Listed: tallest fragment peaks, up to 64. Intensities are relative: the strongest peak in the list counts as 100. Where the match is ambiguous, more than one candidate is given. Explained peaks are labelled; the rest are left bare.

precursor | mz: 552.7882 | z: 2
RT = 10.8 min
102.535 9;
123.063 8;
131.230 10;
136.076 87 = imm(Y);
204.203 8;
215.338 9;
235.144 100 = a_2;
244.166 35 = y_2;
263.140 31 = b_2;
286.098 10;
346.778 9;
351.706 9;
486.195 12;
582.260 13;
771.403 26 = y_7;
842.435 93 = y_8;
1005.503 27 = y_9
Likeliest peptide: VYAGNNEIPK
Confidence in the match: highly likely
PTMs: none; Formula: C49H77N13O16; Monoisotopic mass: 1103.5611 Da; Precursor error: +0.7 ppm; Bonds covered: 4 of 9; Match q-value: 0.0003; Precursor neutral mass: 1103.562 Da

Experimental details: Taxon: Eubacterium maltosivorans. Experimental condition: material: cells; medium: basal medium with 2.5 g/L peptone and 2.5 g/L yeast extract; treatment: carnitine; dose: 20 mM; time: late exponential phase. Digestion enzyme: trypsin. For these measurements the instrument was Orbitrap Exploris 480 and fragmentation was done by HCD.